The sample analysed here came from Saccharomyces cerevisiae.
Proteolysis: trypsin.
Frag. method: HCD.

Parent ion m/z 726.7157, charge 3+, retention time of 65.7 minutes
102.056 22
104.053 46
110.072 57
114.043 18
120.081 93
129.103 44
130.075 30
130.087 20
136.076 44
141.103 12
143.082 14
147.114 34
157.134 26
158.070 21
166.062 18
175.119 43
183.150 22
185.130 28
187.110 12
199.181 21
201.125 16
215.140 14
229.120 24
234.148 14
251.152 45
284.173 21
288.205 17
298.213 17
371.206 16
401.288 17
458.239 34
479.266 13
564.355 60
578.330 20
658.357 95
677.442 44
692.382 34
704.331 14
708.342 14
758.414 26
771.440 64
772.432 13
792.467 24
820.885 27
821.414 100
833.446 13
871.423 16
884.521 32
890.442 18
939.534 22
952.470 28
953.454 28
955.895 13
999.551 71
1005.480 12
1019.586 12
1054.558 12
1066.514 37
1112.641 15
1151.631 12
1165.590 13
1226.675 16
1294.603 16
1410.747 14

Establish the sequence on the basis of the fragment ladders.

Converting the precursor at m/z 726.7157 (3+) to neutral mass gives 2177.125 Da.

For the y series, read from the C-terminus and start from water plus a proton (19.018):
y1 147.114: +128.096 = K
y2 284.173: +137.059 = H
y3 371.206: +87.033 = S
y4 458.239: +87.033 = S
y6 658.357: +200.118 = a gap consistent with L/I + S, or T + V
y7 771.440: +113.083 = L/I
y8 884.521: +113.081 = L/I
y9 999.551: +115.030 = D
y10 1112.641: +113.090 = L/I
y11 1226.675: +114.034 = N
Going from the last y ion to the whole peptide (MH+): 951.46 = unidentified residues

Beginning at a proton (1.007), read the b ions from the N-terminus:
b2 251.152: +250.145 = a gap consistent with H + L/I
b4 479.266: +228.114 = a gap consistent with D + L/I, or E + V
b5 578.330: +99.064 = V
b6 692.382: +114.052 = N
b7 821.414: +129.032 = E
b8 952.470: +131.056 = M
b9 1066.514: +114.044 = N

These steps get as far as [250.145 Da][228.114 Da]VNEMNLDLL[200.118 Da]SSHK, leaving the gaps open. L stands for leucine or isoleucine, which have the same mass.

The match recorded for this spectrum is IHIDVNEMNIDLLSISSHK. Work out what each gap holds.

250.145 Da is IH, whose residues add up to 250.143.
228.114 Da is ID, whose residues add up to 228.111.
200.118 Da is SI, whose residues add up to 200.116.
Whole peptide: calculated 2177.115 Da, measured 2177.125.

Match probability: 99%
Peak labels: imm E = 102.056 | imm M = 104.053 | imm H = 110.072 | y1-H2O = 129.103 | y1-NH3 = 130.087 | y1 = 147.114 | int LS = 201.125 | int ID = 229.120 | b2 = 251.152 | y2 = 284.173 | y3 = 371.206 | y4 = 458.239 | b4 = 479.266 | b5 = 578.330 | y6 = 658.357 | b6 = 692.382 | y7 = 771.440 | b7 = 821.414 | y8 = 884.521 | b8 = 952.470 | y9 = 999.551 | b9 = 1066.514 | y10 = 1112.641 | y11 = 1226.675 | b11 = 1294.603